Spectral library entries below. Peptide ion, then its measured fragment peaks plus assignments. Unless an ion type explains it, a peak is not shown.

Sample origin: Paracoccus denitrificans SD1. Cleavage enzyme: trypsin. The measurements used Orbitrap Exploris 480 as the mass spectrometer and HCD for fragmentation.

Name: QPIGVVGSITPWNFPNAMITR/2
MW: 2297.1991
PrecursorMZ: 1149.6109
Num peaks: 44
171.113 4 int IG
175.119 10 y1
198.123 3 a2
208.108 10 b2-H2O
209.092 4 b2-NH3
226.119 3 b2
268.164 3 int PIG
276.166 7 y2
322.175 9 b3-NH3
339.203 15 b3
367.233 5 int PIGV
378.213 4 b4-H2O
379.197 33 b4-NH3
389.251 5 y3
477.281 9 b5-H2O
478.266 64 b5-NH3
495.290 9 b5
576.352 8 b6-H2O
577.335 25 b6-NH3
594.363 7 b6
634.360 8 b7-NH3
673.836 6 y11^2
720.407 3 b8-H2O
738.413 2 b8
802.423 33 y7
833.497 6 b9-H2O
934.535 6 b10-H2O
949.494 12 y8
952.539 4 b10
1063.537 9 y9
1085.580 5 y20^2
1140.602 100 precursor-H2O^2
1249.603 4 y10
1329.648 4 y11-NH3
1346.668 81 y11
1430.688 3 y12-NH3
1447.714 46 y12
1560.793 11 y13
1647.825 13 y14
1687.822 4 y15-NH3
1704.853 59 y15
1803.918 34 y16
1902.988 4 y17
1960.021 12 y18
Conf.: near certain

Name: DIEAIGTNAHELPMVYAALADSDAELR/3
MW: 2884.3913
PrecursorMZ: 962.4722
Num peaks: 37
201.105 5 int PM-CO
201.123 17 a2
229.100 11 int PM
229.118 13 b2
235.107 8 int YA
288.202 18 y2
306.144 8 int YAA
328.168 16 int PMV
358.160 17 b3
417.246 6 y3
429.197 31 b4
488.283 19 y4
491.232 6 int PMVY
542.281 11 b5
562.268 5 int PMVYA
603.310 11 y5
632.811 8 b12^2
681.337 15 b13^2
690.341 34 y6
746.856 8 b14^2
747.353 8 b14^2 iso1
796.392 20 b15^2
805.368 72 y7
858.391 6 y8-H2O
876.405 100 y8
877.923 10 b16^2
913.442 8 b17^2
989.488 57 y9
1036.506 5 y19^2
1042.513 7 y10-H2O
1060.526 53 y10
1131.563 26 y11
1264.617 58 b12
1294.629 24 y12
1492.708 16 b14
1591.780 21 b15
1621.785 10 y15
Conf.: near certain

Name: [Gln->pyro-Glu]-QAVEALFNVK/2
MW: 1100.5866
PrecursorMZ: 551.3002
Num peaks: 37
84.045 11 a1
84.081 11 Imm-K-NH3
86.097 100 Imm-L/I
102.055 39 Imm-E
120.081 33 Imm-F
129.102 15 y1-H2O
130.086 10 y1-NH3
143.118 5 int AV-CO
147.113 28 y1
155.081 7 a2
157.134 10 int AL-CO
171.112 4 int AV
173.092 5 int EA-CO
183.076 18 b2
185.128 5 int AL
201.086 6 int EA
201.123 20 int VE-CO
229.118 49 int VE
246.182 30 y2
254.150 62 a3
261.160 4 int LF
262.118 26 int FN
282.145 67 b3
300.156 24 int AVE
314.174 3 int EAL
343.198 14 y3-NH3
360.223 34 y3
361.187 4 int FNV
375.202 14 int LFN
383.195 4 a4
411.187 44 b4
482.223 28 b5
507.293 98 y4
620.377 61 y5
691.414 81 y6
802.444 14 y7-H2O
820.456 51 y7
Conf.: near certain